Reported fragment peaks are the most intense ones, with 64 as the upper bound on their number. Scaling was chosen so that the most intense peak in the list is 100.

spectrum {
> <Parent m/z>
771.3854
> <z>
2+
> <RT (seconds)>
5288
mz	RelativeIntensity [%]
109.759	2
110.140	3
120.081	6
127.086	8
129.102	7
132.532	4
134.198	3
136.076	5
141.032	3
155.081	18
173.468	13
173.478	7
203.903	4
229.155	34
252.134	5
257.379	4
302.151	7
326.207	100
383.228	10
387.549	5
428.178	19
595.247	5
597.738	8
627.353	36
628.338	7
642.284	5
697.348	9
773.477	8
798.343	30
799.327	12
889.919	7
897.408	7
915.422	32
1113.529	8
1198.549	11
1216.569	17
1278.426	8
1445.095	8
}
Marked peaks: 120.081 immonium F | 127.086 internal GP-CO | 136.076 immonium Y | 155.081 internal GP | 229.155 y2 | 252.134 internal GPP | 302.151 internal PFG | 326.207 y3 | 383.228 y4 | 428.178 internal PSGAD | 627.353 y6 | 798.343 b8-H2O | 799.327 b8-NH3 | 897.408 b9-H2O | 915.422 b9 | 1198.549 b12-H2O | 1216.569 b12
Potential peptides:
* QPYPSGADVPFGPPL [probable, 90%]
Elemental formula: C73H104N16O21; Explained intensity: 73%; Bonds covered: 4 of 14; Source protein: NPC intracellular cholesterol transporter 1 (NPC1, O15118); Location: 421-435; Observed mass: 1540.756 Da; Order taken from the database: Q1-V9, P10-F11, P14-L15

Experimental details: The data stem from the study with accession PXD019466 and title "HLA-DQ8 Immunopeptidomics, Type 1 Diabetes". This one is from Homo sapiens. Experimental condition: material: B lymphoblastoid cells (EBV-transformed), HLA-DQ8 immunopurified peptides; extract: anti-HLA-DQ immunoaffinity, acid elution. The peptides were not produced by a protease digestion step. Mass spectrometer: Orbitrap Fusion.